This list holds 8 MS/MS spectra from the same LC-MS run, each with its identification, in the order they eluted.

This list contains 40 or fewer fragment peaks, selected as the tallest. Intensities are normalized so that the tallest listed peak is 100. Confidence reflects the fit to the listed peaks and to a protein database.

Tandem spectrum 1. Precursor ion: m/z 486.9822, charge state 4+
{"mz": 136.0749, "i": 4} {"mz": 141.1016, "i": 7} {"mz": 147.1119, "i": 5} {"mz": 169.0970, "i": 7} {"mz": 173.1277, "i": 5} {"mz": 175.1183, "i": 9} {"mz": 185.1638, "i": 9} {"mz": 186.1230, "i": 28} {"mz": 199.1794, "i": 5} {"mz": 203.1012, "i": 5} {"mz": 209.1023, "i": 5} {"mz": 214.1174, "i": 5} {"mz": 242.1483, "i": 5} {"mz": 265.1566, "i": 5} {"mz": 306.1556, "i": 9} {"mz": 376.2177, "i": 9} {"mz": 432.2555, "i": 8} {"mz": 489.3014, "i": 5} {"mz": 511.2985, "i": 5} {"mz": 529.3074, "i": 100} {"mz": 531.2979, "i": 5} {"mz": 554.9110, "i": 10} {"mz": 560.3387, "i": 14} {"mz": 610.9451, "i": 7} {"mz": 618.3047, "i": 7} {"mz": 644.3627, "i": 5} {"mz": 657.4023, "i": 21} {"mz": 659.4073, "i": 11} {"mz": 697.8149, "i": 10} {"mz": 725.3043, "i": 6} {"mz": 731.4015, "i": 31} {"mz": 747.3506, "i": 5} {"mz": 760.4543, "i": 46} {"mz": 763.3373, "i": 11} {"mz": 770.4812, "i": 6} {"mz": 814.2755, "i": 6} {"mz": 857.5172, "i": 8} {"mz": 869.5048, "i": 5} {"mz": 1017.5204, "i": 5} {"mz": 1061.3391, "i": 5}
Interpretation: IPAHMC(cam)GC(cam)C(cam)SLKPTVGR with an M+1 precursor
Probability: 0.99
PTMs: carbamidomethylation on C6, carbamidomethylation on C8 and carbamidomethylation on C9
Molecular formula: C79H134N26O23S4
Peaks accounted for:
175.12,y1+ +R
432.26,y4+ +TVG
529.31,y5+ +P
265.16,y5++
657.40,y6+ +K
770.48,y7+ +L
857.52,y8+ +S
697.81,y12++
763.34,y13++ +M
554.91,y14+++ +H
610.95,y16+++ +PA
511.30,y5-H2O+
141.10,internal-PA-CO
169.10,internal-PA
209.10,internal-AH
306.16,internal-PAH

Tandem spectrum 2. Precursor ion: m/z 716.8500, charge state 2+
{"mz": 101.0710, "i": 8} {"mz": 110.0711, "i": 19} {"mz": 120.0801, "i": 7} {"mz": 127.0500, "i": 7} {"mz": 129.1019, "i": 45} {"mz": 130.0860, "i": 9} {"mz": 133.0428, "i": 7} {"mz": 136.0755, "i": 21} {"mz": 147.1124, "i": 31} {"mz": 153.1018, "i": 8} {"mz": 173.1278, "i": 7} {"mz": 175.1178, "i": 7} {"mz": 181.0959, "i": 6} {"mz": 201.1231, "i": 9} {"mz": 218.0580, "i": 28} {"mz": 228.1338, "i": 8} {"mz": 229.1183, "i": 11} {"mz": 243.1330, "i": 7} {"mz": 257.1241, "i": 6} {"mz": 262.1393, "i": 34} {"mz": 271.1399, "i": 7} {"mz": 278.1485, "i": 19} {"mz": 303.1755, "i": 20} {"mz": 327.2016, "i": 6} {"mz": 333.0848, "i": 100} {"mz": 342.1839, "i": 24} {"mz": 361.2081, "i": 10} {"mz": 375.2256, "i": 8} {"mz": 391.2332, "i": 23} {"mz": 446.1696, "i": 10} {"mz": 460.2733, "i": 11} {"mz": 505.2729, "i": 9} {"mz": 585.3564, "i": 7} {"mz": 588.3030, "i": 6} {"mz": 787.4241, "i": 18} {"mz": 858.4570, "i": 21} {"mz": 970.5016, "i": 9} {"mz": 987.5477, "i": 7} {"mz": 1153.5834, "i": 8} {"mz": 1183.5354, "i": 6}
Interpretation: C(cam)GDLQAAQQVVDK with an M+1 precursor
Probability: 0.99
PTMs: carbamidomethylation on C1
Molecular formula: C58H98N18O22S
Organism: Mytilus edulis
Peaks accounted for:
147.11,y1+ +K
262.14,y2+ +D
361.21,y3+ +V
460.27,y4+ +V
787.42,y7+ +AQQ
858.46,y8+ +A
218.06,b2+ +C(cam)G
333.08,b3+ +D
446.17,b4+ +L
129.10,y1-H2O+
130.09,y1-NH3+
133.04,a1+
201.12,internal-DL-CO
228.13,internal-QV
229.12,internal-DL
257.12,internal-QQ
271.14,internal-QAA
327.20,internal-QVV
101.07,imm. Q

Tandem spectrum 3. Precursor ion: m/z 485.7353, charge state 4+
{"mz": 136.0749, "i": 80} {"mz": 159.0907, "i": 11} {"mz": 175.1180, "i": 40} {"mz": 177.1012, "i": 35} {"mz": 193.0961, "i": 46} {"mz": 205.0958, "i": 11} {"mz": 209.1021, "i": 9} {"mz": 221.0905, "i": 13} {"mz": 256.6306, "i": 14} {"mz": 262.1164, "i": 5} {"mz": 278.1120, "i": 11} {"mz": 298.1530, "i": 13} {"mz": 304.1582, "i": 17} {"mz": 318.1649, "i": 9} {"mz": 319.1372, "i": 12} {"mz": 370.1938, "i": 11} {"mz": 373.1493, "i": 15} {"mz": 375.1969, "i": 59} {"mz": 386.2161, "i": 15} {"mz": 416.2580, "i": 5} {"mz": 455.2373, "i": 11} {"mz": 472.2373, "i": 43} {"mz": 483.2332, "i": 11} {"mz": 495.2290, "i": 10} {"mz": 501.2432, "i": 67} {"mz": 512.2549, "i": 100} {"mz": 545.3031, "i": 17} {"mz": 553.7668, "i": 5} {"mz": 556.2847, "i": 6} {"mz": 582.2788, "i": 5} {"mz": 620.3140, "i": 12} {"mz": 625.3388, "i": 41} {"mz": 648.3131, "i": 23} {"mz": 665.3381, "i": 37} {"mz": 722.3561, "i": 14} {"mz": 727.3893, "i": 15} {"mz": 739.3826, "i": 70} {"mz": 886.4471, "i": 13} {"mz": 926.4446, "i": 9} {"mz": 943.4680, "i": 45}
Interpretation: KWADFQGYGFNLHAER with an M+1 precursor
Probability: 0.95
PTMs: none
Molecular formula: C90H123N25O24
Organism: Mytilus edulis
Peaks accounted for:
175.12,y1+ +R
304.16,y2+ +E
375.20,y3+ +A
512.25,y4+ +H
256.63,y4++
625.34,y5+ +L
739.38,y6+ +N
370.19,y6++
886.45,y7+ +F
943.47,y8+ +G
472.24,y8++
553.77,y9++ +Y
582.28,y10++ +G
386.22,b3+ +KWA
501.24,b4+ +D
648.31,b5+ +F
495.23,y4-NH3+
722.36,y6-NH3+
926.44,y8-NH3+
298.15,b2-NH3+
483.23,b4-H2O+
620.31,a5+
177.10,internal-GF-CO
193.10,internal-GY-CO
205.10,internal-GF
209.10,internal-HA
221.09,internal-GY
262.12,internal-FN
278.11,internal-GYG
319.14,internal-GFN
373.15,internal-WAD
136.07,imm. Y
159.09,imm. W

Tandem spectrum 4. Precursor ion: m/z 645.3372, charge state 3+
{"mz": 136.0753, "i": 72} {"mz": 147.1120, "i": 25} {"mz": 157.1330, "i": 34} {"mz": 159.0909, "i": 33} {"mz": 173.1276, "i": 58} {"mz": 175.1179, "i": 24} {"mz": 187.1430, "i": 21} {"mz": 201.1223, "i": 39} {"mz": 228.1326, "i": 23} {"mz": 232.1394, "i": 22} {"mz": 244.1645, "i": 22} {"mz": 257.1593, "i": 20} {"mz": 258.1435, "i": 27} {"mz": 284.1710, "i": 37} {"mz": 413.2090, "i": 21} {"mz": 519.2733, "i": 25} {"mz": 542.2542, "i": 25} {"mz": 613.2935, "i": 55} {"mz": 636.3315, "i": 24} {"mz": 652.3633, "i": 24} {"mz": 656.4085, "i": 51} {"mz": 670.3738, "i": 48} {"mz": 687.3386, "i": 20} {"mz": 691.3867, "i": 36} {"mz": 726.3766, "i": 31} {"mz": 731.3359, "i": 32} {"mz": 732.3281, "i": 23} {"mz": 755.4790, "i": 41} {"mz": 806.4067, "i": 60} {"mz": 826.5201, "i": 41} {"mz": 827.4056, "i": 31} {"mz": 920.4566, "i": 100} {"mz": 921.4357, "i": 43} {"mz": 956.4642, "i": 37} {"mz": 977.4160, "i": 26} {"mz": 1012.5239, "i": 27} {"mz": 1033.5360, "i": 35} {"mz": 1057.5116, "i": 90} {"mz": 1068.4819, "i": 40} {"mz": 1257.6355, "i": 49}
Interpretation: EALKDLPVFN(deam)TWKEDK
Probability: 0.85
PTMs: deamidation on N10
Molecular formula: C89H136N20O28
Organism: Mytilus edulis
Peaks accounted for:
147.11,y1+ +K
519.27,y4+ +KED
806.41,y6+ +TW
921.44,y7+ +N(deam)
1068.48,y8+ +F
670.37,b6+
687.34,y5-H2O+
652.36,b6-H2O+
159.09,imm. W

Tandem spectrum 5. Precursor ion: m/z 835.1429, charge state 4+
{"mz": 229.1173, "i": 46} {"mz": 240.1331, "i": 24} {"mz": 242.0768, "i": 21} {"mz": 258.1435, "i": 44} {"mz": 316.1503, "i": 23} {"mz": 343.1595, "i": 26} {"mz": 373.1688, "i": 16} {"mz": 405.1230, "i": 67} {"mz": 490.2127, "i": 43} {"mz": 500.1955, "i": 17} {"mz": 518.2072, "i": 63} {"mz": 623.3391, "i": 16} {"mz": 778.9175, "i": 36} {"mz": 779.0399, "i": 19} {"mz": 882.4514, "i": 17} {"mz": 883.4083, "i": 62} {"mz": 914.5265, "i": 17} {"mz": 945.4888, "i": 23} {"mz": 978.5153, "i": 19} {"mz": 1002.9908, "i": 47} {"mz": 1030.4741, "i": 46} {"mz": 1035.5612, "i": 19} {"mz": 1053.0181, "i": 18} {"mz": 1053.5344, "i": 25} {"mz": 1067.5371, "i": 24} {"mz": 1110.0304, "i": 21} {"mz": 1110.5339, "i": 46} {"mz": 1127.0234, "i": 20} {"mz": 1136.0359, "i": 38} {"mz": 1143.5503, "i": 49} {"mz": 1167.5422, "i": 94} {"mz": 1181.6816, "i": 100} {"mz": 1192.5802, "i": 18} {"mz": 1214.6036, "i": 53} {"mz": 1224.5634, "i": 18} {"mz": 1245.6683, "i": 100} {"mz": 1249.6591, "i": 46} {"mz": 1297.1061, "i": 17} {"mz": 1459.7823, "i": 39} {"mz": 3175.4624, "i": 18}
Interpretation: SDSDLLDSGIDDVDEEEEKPGIFNRPM(ox)LGK with an M+1 precursor
Probability: 0.85
PTMs: oxidation on M27
Molecular formula: C140H222N36O56S
Organism: Mytilus edulis
Peaks accounted for:
978.52,y8+
1245.67,y11+ +PGI
623.34,y11++
1002.99,y17++
1110.03,y19++ +DV
1167.54,y20++ +D
405.12,b4+
518.21,b5+ +L
500.20,b5-H2O+
490.21,a5+
240.13,internal-SGI-H2O
258.14,internal-SGI
316.15,internal-SDL
373.17,internal-LDSG
1110.53,y19++ isotope

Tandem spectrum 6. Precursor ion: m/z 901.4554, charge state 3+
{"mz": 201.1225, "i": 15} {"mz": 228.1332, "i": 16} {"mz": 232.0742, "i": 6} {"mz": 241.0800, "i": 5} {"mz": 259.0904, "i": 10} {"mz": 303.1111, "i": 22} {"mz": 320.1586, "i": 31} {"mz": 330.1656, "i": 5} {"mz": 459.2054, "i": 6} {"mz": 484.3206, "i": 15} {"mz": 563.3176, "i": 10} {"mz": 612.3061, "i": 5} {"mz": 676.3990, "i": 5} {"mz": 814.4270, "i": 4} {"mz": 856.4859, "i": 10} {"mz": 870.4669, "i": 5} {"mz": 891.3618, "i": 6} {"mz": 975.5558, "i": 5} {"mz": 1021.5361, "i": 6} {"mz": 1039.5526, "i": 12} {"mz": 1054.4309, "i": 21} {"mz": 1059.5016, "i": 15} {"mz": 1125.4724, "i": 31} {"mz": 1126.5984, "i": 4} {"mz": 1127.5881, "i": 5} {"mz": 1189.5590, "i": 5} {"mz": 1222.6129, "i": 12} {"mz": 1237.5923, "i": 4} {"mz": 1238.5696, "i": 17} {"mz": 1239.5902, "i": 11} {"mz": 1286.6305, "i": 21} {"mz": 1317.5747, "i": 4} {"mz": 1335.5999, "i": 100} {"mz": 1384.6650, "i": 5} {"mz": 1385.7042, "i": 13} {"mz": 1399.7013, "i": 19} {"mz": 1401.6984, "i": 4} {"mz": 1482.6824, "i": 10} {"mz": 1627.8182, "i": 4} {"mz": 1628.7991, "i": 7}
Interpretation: SLEEFNNQLNIIC(cam)SPEHLGVM(ox)LK with an M+1 precursor
Probability: 0.90
PTMs: carbamidomethylation on C13 and oxidation on M21
Molecular formula: C117H189N31O38S2
Organism: Mytilus edulis
Peaks accounted for:
563.32,y5+
676.40,y6+ +L
1039.55,y9+ +PEH
1126.60,y10+ +S
1286.63,y11+ +C(cam)
1399.70,y12+ +I
870.47,y15++ +LNI
201.12,b2+ +SL
330.17,b3+ +E
459.21,b4+ +E
1189.56,b10+
975.56,y9-CH4SO+
1021.54,y9-H2O+
1222.61,y11-CH4SO+

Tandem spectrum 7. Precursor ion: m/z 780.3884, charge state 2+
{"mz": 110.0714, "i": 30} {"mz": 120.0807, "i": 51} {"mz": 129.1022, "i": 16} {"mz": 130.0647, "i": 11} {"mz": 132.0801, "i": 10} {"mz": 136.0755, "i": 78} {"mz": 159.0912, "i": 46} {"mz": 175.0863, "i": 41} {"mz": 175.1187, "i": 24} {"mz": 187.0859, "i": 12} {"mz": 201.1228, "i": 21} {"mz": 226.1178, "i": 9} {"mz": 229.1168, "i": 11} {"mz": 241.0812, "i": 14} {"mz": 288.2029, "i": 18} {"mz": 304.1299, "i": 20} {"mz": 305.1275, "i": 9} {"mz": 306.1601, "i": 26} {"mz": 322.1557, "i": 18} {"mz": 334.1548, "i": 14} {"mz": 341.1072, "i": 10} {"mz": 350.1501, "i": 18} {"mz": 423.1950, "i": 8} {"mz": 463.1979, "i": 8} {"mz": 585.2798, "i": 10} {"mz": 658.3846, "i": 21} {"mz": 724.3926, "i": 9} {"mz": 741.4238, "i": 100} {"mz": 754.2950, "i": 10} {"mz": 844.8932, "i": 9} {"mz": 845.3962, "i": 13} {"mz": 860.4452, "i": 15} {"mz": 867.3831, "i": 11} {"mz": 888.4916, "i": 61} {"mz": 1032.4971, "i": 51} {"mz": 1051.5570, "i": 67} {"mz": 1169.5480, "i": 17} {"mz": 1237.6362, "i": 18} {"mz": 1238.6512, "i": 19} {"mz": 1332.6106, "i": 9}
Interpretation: GTYWYFPGVAELR with an M+1 precursor
Probability: 0.99
PTMs: none
Molecular formula: C76H103N17O19
Organism: Mytilus edulis
Peaks accounted for:
175.12,y1+ +R
288.20,y2+ +L
741.42,y7+
888.49,y8+ +F
1051.56,y9+ +Y
1237.64,y10+ +W
724.39,y7-NH3+
304.13,b3-H2O+
322.16,internal-YW-CO
350.15,internal-YW
120.08,imm. F
136.08,imm. Y
159.09,imm. W

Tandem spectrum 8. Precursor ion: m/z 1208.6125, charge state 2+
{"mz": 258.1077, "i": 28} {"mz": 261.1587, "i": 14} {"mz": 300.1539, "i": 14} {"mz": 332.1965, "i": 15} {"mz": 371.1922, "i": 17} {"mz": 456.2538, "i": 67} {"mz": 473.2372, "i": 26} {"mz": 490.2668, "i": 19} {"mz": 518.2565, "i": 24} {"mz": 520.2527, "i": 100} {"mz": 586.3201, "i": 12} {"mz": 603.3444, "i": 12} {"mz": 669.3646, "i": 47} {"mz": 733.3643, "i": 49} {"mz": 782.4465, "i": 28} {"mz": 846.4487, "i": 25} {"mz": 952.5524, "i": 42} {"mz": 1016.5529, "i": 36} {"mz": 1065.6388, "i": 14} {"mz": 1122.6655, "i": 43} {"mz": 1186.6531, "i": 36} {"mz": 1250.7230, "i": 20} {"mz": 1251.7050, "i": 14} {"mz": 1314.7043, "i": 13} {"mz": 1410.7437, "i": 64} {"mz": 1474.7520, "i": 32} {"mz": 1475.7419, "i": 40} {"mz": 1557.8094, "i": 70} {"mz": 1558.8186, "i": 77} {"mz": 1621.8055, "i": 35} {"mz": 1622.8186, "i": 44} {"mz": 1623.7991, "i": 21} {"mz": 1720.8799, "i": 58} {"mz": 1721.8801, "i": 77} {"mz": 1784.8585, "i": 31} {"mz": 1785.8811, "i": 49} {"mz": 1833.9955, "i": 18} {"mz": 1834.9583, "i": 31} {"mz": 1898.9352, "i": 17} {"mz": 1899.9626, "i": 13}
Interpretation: LGEAFLYFC(cam)QGLGLIGGVPM(ox)TR with an M+1 precursor
Probability: 0.95
PTMs: carbamidomethylation on C9 and oxidation on M20
Molecular formula: C110H171N27O30S2
Organism: Mytilus edulis
Peaks accounted for:
520.25,y4+
733.36,y7+ +GGV
846.45,y8+ +I
1016.55,y10+ +GL
1186.65,y12+ +GL
1314.70,y13+ +Q
1474.75,y14+ +C(cam)
1621.81,y15+ +F
1784.86,y16+ +Y
300.15,b3+ +LGE
371.19,b4+ +A
518.26,b5+ +F
456.25,y4-CH4SO+
669.36,y7-CH4SO+
782.45,y8-CH4SO+
952.55,y10-CH4SO+
1065.64,y11-CH4SO+
1122.67,y12-CH4SO+
1250.72,y13-CH4SO+
1410.74,y14-CH4SO+
1557.81,y15-CH4SO+
1720.88,y16-CH4SO+
1721.88,b16-H2O+
490.27,a5+
258.11,internal-GEA
332.20,internal-AFL
1558.82,y15-CH4SO+ isotope
1622.82,y15+ isotope

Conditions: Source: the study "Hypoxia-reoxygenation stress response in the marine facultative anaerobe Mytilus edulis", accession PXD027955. Species of origin: Mytilus edulis. Sample details: material: digestive gland mitochondria; extract: phosphoprotein enrichment; treatment: hypoxia-reoxygenation (10 min anoxia, 15 min reoxygenation). The protease here was trypsin. Instrument = Q Exactive.